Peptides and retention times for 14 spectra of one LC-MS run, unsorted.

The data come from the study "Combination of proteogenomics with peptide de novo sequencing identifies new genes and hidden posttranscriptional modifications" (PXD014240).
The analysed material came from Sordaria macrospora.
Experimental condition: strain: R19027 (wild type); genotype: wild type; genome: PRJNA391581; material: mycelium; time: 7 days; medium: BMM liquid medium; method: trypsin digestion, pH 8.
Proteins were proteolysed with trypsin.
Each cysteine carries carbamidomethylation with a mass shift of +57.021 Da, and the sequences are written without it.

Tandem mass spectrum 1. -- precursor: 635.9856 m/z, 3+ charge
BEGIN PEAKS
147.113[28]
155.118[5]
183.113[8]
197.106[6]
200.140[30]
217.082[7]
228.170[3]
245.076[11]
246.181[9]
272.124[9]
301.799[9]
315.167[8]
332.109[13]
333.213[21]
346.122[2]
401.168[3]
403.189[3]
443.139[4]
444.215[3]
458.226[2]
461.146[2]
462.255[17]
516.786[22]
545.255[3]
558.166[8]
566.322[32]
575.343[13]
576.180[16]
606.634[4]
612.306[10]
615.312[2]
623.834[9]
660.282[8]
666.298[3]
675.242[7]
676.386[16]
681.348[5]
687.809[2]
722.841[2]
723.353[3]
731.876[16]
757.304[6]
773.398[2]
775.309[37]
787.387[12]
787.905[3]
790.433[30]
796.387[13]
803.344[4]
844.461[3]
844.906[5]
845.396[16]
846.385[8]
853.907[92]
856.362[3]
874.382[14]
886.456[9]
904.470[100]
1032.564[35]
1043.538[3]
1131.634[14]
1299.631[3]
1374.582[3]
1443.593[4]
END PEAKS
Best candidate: AKDETDDVKNNTIESVK 99%
Peak labels:
904.470,y_8
853.907,y_15 2+
775.309,b_7
1032.564,y_9
566.322,y_10 2+
200.140,b_2
790.433,y_7
147.113,y_1
516.786,y_9 2+
333.213,y_3
462.255,y_4
731.876,y_13 2+
845.396,y_15-NH3 2+
676.386,y_6
1131.634,y_10
874.382,b_8
575.343,y_5
332.109,internal-TDD
796.387,y_14 2+
787.387,y_14-H2O 2+
245.076,internal-DE
612.306,y_16 3+
886.456,y_8-H2O
623.834,y_11 2+
246.181,y_2
315.167,b_3
660.282,b_6
183.113,b_2-NH3
846.385,a_8
217.082,internal-TD
757.304,b_7-H2O
681.348,y_12 2+
844.906,y_15-H2O 2+
856.362,b_8-H2O
723.353,y_13-NH3 2+
545.255,b_5
666.298,b_12 2+
228.170,y_2-H2O
346.122,internal-DET
722.841,b_13 2+
458.226,internal-DDVK
773.398,y_7-NH3
Recorded at 13.2 min

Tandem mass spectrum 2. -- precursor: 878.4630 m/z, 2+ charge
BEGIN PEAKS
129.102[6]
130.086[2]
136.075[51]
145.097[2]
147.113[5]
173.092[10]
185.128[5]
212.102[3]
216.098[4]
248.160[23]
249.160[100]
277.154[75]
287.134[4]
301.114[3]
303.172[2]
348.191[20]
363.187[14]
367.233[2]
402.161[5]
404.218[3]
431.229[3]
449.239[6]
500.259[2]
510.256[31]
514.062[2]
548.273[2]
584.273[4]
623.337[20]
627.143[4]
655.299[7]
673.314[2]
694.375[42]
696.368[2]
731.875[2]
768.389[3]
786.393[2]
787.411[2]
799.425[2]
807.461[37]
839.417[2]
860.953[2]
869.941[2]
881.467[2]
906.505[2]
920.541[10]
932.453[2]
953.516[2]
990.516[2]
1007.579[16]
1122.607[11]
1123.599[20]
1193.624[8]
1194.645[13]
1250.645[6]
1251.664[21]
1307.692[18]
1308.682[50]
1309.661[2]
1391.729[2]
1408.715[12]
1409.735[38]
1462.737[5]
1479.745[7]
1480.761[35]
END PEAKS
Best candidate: YLATGGADSIIALFDTK 99%
Peak labels:
249.160,a_2
277.154,b_2
136.075,Imm-Y
694.375,y_6
807.461,y_7
510.256,y_4
248.160,y_2
348.191,b_3
623.337,y_5
1307.692,y_13
1007.579,y_9
363.187,y_3
1408.715,y_14
1122.607,y_10
920.541,y_8
173.092,internal-AT
1193.624,y_11
1479.745,y_15
449.239,b_4
129.102,y_1-H2O
1250.645,y_12
147.113,y_1
1462.737,y_15-NH3
185.128,internal-LA
216.098,internal-TGG
287.134,internal-ATGG
301.114,internal-GGAD
431.229,b_4-H2O
731.875,y_15-NH3 2+
869.941,p-NH3 2+
145.097,internal-AT-CO
130.086,y_1-NH3
Recorded at 90.3 min

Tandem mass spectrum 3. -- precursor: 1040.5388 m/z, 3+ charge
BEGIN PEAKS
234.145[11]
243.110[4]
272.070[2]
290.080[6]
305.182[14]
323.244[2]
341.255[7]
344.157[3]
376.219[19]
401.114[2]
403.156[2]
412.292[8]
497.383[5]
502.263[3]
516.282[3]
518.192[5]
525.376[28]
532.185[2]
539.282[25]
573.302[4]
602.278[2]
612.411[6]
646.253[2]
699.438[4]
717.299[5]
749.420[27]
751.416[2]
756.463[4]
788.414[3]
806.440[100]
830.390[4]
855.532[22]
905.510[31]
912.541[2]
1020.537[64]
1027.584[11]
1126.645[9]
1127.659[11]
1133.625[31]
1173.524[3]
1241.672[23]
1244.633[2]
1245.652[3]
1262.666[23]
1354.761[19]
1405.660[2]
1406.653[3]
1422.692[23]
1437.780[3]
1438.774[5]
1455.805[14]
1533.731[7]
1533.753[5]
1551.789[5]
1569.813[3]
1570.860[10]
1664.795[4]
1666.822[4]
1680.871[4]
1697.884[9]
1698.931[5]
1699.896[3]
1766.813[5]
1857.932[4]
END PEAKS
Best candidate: KVIAISSGVGDVDLTNQCEIDVGPIYAASK 99%
Peak labels:
806.440,y_8
1020.537,y_10
905.510,y_9
1133.625,y_11
525.376,b_5
749.420,y_7
539.282,y_5
1241.672,b_13
1262.666,y_12
1422.692,y_13
855.532,b_9
376.219,y_4
1354.761,b_14
1455.805,b_15
305.182,y_3
234.145,y_2
1027.584,b_11
1126.645,b_12
412.292,b_4
1533.731,y_14-NH3
341.255,b_3
612.411,b_6
290.080,internal-CE
497.383,a_5
518.192,internal-CEID
1438.774,b_15-NH3
1664.795,y_15
243.110,internal-NQ
1680.871,b_17-NH3
756.463,b_8
699.438,b_7
1857.932,b_18
344.157,internal-TNQ
1437.780,b_15-H2O
502.263,y_10-NH3 2+
1406.653,y_13-NH3 iso1
516.282,internal-PIYAA
532.185,internal-NQCE
1405.660,y_13-NH3
272.070,internal-CE-H2O
323.244,b_3-H2O
Recorded at 72.1 min

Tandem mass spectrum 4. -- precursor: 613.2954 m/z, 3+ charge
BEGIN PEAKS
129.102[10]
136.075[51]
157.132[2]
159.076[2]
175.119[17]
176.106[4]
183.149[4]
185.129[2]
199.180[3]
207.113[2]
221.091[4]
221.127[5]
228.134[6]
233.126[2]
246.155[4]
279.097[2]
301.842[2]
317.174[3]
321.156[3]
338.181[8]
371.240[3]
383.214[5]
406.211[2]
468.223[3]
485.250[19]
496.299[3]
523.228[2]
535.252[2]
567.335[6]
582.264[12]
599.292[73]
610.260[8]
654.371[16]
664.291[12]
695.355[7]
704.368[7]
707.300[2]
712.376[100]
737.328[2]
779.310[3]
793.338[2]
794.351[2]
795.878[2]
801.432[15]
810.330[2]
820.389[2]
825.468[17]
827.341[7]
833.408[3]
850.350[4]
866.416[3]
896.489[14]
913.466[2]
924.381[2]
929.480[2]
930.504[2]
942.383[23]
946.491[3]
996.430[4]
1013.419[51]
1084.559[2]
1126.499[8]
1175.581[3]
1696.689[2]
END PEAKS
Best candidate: YGGKEEYDAILNFYR 99%
Peak labels:
712.376,y_5
599.292,y_4
136.075,Imm-Y
1013.419,b_9
942.383,b_8
485.250,y_3
175.119,y_1
825.468,y_6
896.489,y_7
582.264,y_4-NH3
664.291,b_6
1126.499,b_10
338.181,y_2
695.355,y_5-NH3
228.134,internal-LN
221.091,b_2
321.156,y_2-NH3
468.223,y_3-NH3
279.097,internal-YD
924.381,b_8-H2O
535.252,b_5
185.129,internal-AI
157.132,internal-AI-CO
810.330,b_7-NH3
406.211,b_4
Apparently also in the isolation window: LPYSEFTAQFSALHAR (3+), giving y_2 246.155, y_3 383.214, y_4 496.299, y_5 567.335, y_6 654.371, y_7 801.432
Recorded at 62.5 min

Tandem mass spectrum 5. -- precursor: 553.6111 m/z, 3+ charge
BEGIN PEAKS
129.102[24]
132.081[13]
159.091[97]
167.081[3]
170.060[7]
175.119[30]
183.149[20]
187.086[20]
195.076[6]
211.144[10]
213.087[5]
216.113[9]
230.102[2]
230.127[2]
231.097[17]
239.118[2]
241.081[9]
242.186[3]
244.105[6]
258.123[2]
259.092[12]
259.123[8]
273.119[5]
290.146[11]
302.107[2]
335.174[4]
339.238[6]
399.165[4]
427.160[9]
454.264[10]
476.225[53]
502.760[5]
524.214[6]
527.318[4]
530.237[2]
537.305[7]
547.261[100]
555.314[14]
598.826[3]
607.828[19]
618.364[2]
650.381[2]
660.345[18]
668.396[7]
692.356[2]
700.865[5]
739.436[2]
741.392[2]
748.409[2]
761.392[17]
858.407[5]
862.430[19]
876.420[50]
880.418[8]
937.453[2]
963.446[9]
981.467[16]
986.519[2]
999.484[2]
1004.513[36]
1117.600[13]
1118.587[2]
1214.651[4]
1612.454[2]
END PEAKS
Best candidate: EEWPLKDTLAWDR 99%
Peak labels:
547.261,y_4
159.091,Imm-W
476.225,y_3
876.420,y_7
1004.513,y_8
175.119,y_1
183.149,internal-PL-CO
607.828,y_10 2+
660.345,y_5
761.392,y_6
231.097,a_2
981.467,b_8-H2O
555.314,internal-PLKDT
1117.600,y_9
259.092,b_2
290.146,y_2
454.264,internal-PLKD
211.144,internal-PL
241.081,b_2-H2O
427.160,b_3-H2O
880.418,b_7-H2O
668.396,internal-PLKDTL
339.238,internal-PLK
524.214,b_4-H2O
273.119,y_2-NH3
502.760,y_8 2+
700.865,y_11 2+
858.407,y_7-H2O
1214.651,y_10
598.826,y_10-H2O 2+
242.186,internal-LK
692.356,y_11-NH3 2+
530.237,y_4-NH3
999.484,b_8
258.123,internal-AW
230.102,y_3-NH3 2+
230.127,internal-AW-CO
Recorded at 62.5 min

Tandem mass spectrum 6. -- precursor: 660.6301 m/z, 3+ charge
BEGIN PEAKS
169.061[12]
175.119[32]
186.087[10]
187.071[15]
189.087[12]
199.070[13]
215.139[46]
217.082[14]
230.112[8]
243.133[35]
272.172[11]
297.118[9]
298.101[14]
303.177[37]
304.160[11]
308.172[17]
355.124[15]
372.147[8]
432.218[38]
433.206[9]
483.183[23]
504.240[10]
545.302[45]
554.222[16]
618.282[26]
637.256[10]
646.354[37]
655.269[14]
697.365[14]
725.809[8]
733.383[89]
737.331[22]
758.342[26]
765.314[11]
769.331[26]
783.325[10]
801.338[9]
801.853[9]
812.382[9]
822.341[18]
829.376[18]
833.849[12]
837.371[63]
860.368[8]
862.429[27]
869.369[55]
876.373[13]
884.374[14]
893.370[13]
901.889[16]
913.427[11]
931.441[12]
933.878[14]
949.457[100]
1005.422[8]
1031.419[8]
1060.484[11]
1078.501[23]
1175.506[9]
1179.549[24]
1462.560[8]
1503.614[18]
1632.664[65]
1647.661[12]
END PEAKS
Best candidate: EGEGQATQTESESTLEQR 99%
Peak labels:
949.457,y_8
733.383,y_6
215.139,internal-TL
545.302,y_4
432.218,y_3
303.177,y_2
646.354,y_5
243.133,internal-LE
175.119,y_1
862.429,y_7
1179.549,y_10
483.183,b_5-H2O
1078.501,y_9
554.222,b_6-H2O
187.071,b_2
355.124,b_4-H2O
884.374,b_9-H2O
298.101,b_3-H2O
217.082,internal-ES
655.269,b_7-H2O
199.070,internal-ES-H2O
931.441,y_8-H2O
189.087,internal-ST
169.061,b_2-H2O
1060.484,y_9-H2O
186.087,internal-GQ
783.325,b_8-H2O
801.338,b_8
230.112,internal-TQ
1031.419,b_10
Apparently also in the isolation window: AVHVNSNGSGHDPDDELAGM(ox)NAEER (4+), giving y_2 304.160, b_3 308.172, y_3 433.206, y_4 504.240, y_5 618.282, y_6 765.314, y_7 822.341
Recorded at 19.1 min

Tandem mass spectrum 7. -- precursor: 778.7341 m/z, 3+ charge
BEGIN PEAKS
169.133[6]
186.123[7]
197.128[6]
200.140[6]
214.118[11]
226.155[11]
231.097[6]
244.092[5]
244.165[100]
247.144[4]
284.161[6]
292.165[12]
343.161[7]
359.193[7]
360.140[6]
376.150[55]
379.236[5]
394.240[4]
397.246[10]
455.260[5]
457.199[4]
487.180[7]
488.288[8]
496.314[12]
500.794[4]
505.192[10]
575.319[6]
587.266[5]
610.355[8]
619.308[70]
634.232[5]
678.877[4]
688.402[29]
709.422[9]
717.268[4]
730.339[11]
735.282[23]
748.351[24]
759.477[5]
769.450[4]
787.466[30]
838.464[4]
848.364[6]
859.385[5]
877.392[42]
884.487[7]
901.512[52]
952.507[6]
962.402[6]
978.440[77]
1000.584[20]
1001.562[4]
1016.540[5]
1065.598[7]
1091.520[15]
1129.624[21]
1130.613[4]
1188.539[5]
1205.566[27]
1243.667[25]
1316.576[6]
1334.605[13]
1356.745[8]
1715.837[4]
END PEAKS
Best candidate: KYPVSLVNVENLTEEPYDPK 99%
Peak labels:
244.165,y_2
978.440,y_8
619.308,y_5
376.150,internal-PYD
901.512,b_8
877.392,y_7
787.466,b_7
688.402,b_6
1205.566,y_10
1243.667,b_11
748.351,y_6
1129.624,b_10
1000.584,b_9
1091.520,y_9
1334.605,y_11
496.314,internal-PVSLV
292.165,b_2
730.339,y_6-H2O
226.155,y_2-H2O
214.118,internal-VN
505.192,internal-EPYD
397.246,internal-PVSL
610.355,internal-PVSLVN
1356.745,b_12
488.288,b_4
343.161,internal-NVE
359.193,y_3
186.123,internal-VN-CO
884.487,b_8-NH3
231.097,internal-TE
169.133,internal-PV-CO
360.140,internal-TEE
197.128,internal-PV
284.161,internal-PVS
575.319,b_5
1188.539,y_10-NH3
244.092,internal-EN
759.477,a_7
859.385,y_7-H2O
500.794,b_9 2+
678.877,b_12 2+
394.240,b_7 2+
Recorded at 63.5 min

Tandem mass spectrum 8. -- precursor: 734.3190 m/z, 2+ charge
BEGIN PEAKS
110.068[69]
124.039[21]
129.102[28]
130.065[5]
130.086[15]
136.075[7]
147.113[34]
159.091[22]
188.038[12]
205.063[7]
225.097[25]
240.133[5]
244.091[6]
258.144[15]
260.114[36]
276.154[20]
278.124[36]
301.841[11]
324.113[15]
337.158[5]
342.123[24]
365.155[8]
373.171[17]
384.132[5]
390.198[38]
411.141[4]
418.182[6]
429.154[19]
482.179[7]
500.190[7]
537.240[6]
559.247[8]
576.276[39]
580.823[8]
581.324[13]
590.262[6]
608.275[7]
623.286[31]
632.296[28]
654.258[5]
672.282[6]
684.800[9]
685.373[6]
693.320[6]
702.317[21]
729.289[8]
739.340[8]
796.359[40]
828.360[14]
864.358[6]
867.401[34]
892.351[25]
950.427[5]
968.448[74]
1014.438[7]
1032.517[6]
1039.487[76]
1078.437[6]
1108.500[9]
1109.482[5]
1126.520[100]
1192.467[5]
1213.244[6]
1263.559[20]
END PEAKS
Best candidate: GM(ox)HSATAGYWNEK 99%
Peak labels:
1126.520,y_10
1039.487,y_9
968.448,y_8
796.359,y_6
576.276,y_4
390.198,y_3
278.124,b_3-CH4SO
147.113,y_1
867.401,y_7
623.286,y_11-H2O 2+
632.296,y_11 2+
129.102,y_1-H2O
892.351,b_9
225.097,internal-HS
342.123,b_3
159.091,Imm-W
702.317,p-CH4SO 2+
276.154,y_2
1263.559,y_11
429.154,b_4
373.171,y_3-NH3
130.086,y_1-NH3
258.144,y_2-H2O
324.113,b_3-H2O
828.360,b_9-CH4SO
1108.500,y_10-H2O
739.340,y_5
559.247,y_4-NH3
365.155,b_8 2+
729.289,b_8
1014.438,b_10-CH4SO
482.179,b_5-H2O
136.075,Imm-Y
500.190,b_5
608.275,b_7-CH4SO
205.063,b_2
537.240,b_6-CH4SO
244.091,internal-NE
672.282,b_7
1078.437,b_10
654.258,b_7-H2O
950.427,y_8-H2O
1109.482,y_10-NH3
1192.467,b_11
411.141,b_4-H2O
Recorded at 12.7 min

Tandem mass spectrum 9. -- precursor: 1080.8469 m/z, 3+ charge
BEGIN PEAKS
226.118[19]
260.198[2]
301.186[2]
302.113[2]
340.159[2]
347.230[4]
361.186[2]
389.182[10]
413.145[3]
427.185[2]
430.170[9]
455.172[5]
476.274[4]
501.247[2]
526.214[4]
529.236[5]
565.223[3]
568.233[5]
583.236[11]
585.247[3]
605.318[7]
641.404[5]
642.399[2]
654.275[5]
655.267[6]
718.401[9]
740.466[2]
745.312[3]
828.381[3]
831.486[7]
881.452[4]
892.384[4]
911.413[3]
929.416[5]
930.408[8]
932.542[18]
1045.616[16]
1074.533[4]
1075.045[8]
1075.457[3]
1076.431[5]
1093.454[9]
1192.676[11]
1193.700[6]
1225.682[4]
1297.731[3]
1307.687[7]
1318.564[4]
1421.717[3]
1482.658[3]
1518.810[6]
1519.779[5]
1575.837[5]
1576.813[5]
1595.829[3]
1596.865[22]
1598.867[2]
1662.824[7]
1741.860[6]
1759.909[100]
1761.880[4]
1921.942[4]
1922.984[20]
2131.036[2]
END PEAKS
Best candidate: WDQVTDFSNPQYPSGPNDFLTLLEESLK 99%
Peak labels:
1759.909,y_16
1922.984,y_17
226.118,internal-PQ
932.542,y_8
1045.616,y_9
1192.676,y_10
389.182,internal-PQY
1093.454,b_9
430.170,b_3
718.401,y_6
605.318,y_5
1307.687,y_11
831.486,y_7
1518.810,y_13
529.236,b_4
1076.431,b_9-NH3
568.233,internal-PSGPND
1575.837,y_14
347.230,y_3
1318.564,b_11
892.384,b_7
476.274,y_4
1074.533,y_19 2+
1075.457,b_9-H2O
745.312,b_6
413.145,b_3-NH3
2131.036,y_19-NH3
302.113,b_2
501.247,a_4
260.198,y_2
Recorded at 123.1 min

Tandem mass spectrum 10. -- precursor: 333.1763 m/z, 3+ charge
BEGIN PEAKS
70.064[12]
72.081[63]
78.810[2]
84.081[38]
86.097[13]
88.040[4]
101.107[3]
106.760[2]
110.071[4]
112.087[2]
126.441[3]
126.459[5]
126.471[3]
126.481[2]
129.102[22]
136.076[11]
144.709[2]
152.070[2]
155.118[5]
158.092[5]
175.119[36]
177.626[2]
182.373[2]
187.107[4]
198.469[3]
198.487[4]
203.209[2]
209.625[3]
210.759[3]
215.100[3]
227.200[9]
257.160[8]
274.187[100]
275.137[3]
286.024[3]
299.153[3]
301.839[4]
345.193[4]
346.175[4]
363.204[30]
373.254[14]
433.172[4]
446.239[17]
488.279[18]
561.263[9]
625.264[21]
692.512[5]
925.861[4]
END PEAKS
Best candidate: KYAM(ox)DVVR 99%
Peak labels:
274.187,y_2
72.081,Imm-V
84.081,Imm-K-NH3
175.119,y_1
363.204,b_3
625.264,b_5
488.279,y_4
446.239,b_4-CH4SO
373.254,y_3
136.076,Imm-Y
561.263,b_5-CH4SO
257.160,y_2-NH3
158.092,y_1-NH3
88.040,Imm-D
346.175,b_3-NH3
345.193,b_3-H2O
433.172,internal-AM(ox)DV
275.137,b_2-NH3
101.107,a_1
112.087,Imm-R-NH3
Recorded at 10.4 min

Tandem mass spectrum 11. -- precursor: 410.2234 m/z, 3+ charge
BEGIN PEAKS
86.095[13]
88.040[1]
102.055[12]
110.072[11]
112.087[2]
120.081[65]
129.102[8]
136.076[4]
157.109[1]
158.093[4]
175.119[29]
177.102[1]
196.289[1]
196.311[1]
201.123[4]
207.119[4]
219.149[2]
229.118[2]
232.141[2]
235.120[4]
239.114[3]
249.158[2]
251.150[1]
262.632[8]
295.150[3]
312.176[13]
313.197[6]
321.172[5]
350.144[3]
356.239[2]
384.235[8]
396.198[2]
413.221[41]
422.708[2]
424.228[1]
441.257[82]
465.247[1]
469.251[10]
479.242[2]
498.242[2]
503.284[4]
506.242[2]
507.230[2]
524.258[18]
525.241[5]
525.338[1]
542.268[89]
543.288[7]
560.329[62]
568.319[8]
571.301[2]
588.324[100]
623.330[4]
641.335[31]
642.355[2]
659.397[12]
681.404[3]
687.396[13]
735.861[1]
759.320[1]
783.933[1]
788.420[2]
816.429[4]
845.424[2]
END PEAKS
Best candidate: RGVAGFVETHR 99%
Peak labels:
588.324,b_6
542.268,y_4
441.257,b_5
120.081,Imm-F
560.329,a_6
413.221,y_3
641.335,y_5
175.119,y_1
524.258,y_4-H2O
312.176,y_2
687.396,b_7
659.397,a_7
102.055,Imm-E
110.072,Imm-H
262.632,y_4-H2O 2+
384.235,b_4
313.197,b_3
525.241,y_4-NH3
321.172,y_5 2+
201.123,internal-VE-CO
816.429,b_8
623.330,y_5-H2O
207.119,y_3 2+
158.093,y_1-NH3
239.114,internal-TH
295.150,y_2-NH3
229.118,internal-VE
845.424,y_7
571.301,b_6-NH3
356.239,a_4
396.198,y_3-NH3
112.087,Imm-R-NH3
157.109,y_1-H2O
424.228,b_5-NH3
Recorded at 10.5 min

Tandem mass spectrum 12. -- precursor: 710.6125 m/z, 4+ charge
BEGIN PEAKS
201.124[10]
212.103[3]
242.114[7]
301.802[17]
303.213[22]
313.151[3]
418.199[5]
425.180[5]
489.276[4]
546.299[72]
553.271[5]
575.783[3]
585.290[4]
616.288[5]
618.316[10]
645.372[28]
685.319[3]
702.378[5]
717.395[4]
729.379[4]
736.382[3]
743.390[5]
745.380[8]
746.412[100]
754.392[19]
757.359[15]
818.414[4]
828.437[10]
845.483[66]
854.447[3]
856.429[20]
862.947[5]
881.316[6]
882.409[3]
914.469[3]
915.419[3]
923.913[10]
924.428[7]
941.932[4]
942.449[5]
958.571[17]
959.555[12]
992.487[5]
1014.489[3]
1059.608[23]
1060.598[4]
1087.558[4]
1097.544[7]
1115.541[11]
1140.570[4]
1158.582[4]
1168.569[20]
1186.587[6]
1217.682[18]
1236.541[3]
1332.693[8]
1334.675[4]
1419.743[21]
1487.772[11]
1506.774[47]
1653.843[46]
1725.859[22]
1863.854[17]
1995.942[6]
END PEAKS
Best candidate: ASEHKGFVTGTAFSSDGTTLVTVGADRK 99%
Peak labels:
746.412,y_7
546.299,y_5
845.483,y_8
1506.774,y_15
1653.843,y_16
645.372,y_6
1059.608,y_10
303.213,y_2
1419.743,y_14
856.429,b_8
1168.569,b_12-H2O
1217.682,y_12
1863.854,b_19-H2O
958.571,y_9
757.359,b_7
1115.541,b_11
828.437,a_8
201.124,internal-VT
1332.693,y_13
745.380,y_15-NH3 2+
1097.544,b_11-H2O
1186.587,b_12
425.180,b_4
992.487,y_20 2+
553.271,b_5
862.947,y_17 2+
818.414,y_16-H2O 2+
585.290,b_12-NH3 2+
1158.582,a_12
489.276,y_4
729.379,y_7-NH3
1014.489,b_10
882.409,b_18-NH3 2+
Recorded at 42.0 min

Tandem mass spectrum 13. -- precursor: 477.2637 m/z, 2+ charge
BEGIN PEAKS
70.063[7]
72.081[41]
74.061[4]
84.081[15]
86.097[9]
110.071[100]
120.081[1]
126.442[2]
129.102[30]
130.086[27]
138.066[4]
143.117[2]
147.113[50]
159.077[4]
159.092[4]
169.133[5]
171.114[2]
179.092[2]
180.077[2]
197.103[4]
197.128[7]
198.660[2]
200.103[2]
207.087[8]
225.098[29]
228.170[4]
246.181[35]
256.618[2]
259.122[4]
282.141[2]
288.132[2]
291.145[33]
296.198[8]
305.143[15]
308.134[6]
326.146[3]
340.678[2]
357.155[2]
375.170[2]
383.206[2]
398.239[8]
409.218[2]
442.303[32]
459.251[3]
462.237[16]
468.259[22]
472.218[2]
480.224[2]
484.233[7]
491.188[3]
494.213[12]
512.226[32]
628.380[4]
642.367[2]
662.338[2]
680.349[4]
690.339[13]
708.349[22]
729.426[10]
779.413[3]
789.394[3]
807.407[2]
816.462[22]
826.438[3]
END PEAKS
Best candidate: HSTWPVVK 99%
Peak labels:
110.071,Imm-H
147.113,y_1
72.081,Imm-V
246.181,y_2
512.226,b_4
442.303,y_4
129.102,y_1-H2O
225.098,b_2
130.086,y_1-NH3
468.259,p-H2O 2+
708.349,b_6
816.462,y_7
84.081,Imm-K-NH3
305.143,b_5 2+
690.339,b_6-H2O
494.213,b_4-H2O
729.426,y_6
296.198,internal-PVV
207.087,b_2-H2O
197.128,internal-PV
484.233,a_4
70.063,Imm-P
308.134,b_3-H2O
169.133,internal-PV-CO
197.103,a_2
680.349,a_6
228.170,y_2-H2O
628.380,y_5
159.092,Imm-W
74.061,Imm-T
326.146,b_3
807.407,b_7
288.132,internal-TW
383.206,internal-WPV
472.218,internal-STWP
256.618,b_4 2+
Recorded at 16.7 min

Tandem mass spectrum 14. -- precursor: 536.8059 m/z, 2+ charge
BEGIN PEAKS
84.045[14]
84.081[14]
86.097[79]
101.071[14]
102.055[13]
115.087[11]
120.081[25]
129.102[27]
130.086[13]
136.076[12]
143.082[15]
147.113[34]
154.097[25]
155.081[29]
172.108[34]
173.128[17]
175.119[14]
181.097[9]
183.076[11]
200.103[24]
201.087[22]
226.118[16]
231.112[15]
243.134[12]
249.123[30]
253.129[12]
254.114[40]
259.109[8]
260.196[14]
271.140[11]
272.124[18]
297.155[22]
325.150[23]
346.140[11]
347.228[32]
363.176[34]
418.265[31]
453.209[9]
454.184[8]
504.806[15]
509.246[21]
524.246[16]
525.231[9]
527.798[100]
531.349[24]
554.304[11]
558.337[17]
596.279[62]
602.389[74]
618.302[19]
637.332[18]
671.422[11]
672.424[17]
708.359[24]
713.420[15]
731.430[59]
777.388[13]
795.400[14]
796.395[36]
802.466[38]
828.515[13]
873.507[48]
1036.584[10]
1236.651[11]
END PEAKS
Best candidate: QAAAEALASLK 99%
Peak labels:
527.798,p-H2O 2+
86.097,Imm-L/I
602.389,y_6
731.430,y_7
873.507,y_9
254.114,b_3-NH3
802.466,y_8
147.113,y_1
172.108,a_2
347.228,y_3
418.265,y_4
129.102,y_1-H2O
531.349,y_5
200.103,b_2
325.150,b_4-NH3
201.087,internal-AE
272.124,internal-AAE
637.332,b_7-H2O
524.246,b_6-H2O
713.420,y_7-H2O
143.082,internal-AA
260.196,y_2
795.400,b_9-H2O
101.071,a_1
84.081,Imm-K-NH3
84.045,Imm-E-H2O
130.086,y_1-NH3
102.055,Imm-E
253.129,b_3-H2O
271.140,b_3
183.076,b_2-NH3
115.087,internal-AA-CO
525.231,b_6-NH3
453.209,b_5-H2O
Recorded at 35.2 min